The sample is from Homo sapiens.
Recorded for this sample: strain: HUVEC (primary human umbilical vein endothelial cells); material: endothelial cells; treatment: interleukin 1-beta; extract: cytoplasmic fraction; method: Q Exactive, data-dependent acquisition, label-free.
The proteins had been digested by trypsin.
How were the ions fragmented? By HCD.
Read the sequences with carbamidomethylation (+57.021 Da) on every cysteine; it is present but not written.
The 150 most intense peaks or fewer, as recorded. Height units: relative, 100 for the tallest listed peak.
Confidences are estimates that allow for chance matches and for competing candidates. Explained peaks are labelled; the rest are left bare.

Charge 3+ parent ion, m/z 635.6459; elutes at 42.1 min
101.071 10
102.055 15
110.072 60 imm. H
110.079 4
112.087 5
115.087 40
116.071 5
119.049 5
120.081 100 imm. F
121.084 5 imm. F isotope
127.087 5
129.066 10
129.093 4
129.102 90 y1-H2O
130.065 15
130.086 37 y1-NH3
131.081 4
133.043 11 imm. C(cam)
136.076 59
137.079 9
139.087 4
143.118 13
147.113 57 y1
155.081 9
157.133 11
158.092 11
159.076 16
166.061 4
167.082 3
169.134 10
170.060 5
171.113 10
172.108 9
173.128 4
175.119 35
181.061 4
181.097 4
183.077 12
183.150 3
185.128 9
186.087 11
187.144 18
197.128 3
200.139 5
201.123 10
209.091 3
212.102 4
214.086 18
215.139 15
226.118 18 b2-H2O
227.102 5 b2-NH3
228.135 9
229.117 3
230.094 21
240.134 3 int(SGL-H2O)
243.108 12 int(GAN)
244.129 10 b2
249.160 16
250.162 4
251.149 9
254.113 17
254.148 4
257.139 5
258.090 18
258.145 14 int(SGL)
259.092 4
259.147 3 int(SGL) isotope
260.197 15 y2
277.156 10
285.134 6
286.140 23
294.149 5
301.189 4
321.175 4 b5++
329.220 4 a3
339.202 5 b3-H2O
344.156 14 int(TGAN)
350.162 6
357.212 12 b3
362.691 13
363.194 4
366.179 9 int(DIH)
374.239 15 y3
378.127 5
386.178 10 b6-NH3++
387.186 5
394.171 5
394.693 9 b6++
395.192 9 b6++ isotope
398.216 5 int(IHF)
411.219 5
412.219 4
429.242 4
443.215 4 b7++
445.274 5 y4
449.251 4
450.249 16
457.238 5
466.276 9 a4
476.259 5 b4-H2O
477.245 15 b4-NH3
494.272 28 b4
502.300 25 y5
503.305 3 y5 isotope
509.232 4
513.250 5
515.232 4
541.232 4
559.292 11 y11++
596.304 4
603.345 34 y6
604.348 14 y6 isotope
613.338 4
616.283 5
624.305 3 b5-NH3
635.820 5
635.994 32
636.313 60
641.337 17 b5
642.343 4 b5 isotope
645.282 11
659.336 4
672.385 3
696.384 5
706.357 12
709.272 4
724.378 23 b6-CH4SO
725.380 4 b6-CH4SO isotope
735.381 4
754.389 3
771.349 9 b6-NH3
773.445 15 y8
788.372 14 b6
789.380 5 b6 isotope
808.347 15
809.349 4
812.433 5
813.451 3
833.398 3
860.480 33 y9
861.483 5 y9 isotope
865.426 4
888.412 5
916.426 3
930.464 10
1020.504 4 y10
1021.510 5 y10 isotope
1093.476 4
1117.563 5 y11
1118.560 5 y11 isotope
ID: KDIHFM[Oxidation]PCSGLTGANLK, 45%; KDIHFM[Oxidation]PCSGLTGANIK, 45%
Neutral mass: 1903.916 Da